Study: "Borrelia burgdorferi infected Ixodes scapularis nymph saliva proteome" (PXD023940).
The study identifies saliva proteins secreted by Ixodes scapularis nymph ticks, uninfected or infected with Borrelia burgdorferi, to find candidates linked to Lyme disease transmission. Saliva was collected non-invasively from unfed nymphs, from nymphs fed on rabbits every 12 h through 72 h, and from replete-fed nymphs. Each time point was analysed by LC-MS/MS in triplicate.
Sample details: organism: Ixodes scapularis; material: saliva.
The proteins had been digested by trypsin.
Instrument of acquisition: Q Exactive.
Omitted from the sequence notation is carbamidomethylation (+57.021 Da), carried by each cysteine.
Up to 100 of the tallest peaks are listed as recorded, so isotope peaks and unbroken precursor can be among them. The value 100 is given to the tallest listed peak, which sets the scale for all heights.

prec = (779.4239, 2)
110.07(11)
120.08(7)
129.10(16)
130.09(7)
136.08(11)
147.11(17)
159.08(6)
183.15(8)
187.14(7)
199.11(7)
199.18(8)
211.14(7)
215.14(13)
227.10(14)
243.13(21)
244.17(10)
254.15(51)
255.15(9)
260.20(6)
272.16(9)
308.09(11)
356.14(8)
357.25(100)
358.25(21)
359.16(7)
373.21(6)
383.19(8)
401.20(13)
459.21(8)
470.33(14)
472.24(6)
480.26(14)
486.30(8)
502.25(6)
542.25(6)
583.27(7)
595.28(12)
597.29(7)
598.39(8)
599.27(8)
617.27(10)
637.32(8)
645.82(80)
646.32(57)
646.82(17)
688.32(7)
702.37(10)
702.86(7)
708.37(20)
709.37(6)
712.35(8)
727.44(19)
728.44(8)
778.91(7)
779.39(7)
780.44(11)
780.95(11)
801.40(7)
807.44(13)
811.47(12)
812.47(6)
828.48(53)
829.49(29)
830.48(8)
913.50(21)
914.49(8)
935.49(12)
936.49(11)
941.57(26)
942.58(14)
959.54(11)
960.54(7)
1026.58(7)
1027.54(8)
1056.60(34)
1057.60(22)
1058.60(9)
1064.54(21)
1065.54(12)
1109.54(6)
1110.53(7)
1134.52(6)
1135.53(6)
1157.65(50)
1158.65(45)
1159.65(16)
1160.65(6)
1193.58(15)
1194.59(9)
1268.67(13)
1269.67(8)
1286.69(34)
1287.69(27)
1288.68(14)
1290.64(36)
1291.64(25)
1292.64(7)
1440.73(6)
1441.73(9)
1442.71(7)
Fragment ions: 147.11 y1, 260.20 y2, 357.25 y3, 470.33 y4, 598.39 y5, 727.44 y6, 828.48 y7, 941.57 y8, 1056.60 y9, 1157.65 y10, 1286.69 y11, 159.08 b2, 272.16 b3, 401.20 b4, 502.25 b5, 617.27 b6, 129.10 y1-H2O, 130.09 y1-NH3, 1268.67 y11-H2O, 254.15 b3-H2O, 383.19 b4-H2O, 599.27 b6-H2O, 712.35 b7-H2O, 244.17 a3, 373.21 a4, 183.15 int. IP-CO, 187.14 int. TI-CO, 211.14 int. IP, 215.14 int. TI, 243.13 int. IE, 359.16 int. TEQ, 459.21 int. IETD, 472.24 int. ITEQ, 255.15 b3-H2O iso1, 358.25 y3 iso1, 728.44 y6 iso1, 829.49 y7 iso1, 1057.60 y9 iso1, 1058.60 y9 iso2, 1158.65 y10 iso1, 1159.65 y10 iso2, 1160.65 y10 iso3, 1269.67 y11-H2O iso1, 1287.69 y11 iso1
Peptide call: GTIETDITEQIPLK
Est. probability: 0.99
Not ruled out: -
Modifications: none
Molecular formula: C68H116N16O25
Monoisotopic mass: 1556.8298 Da
Matched intensity: 53%
Bonds covered: 12 of 13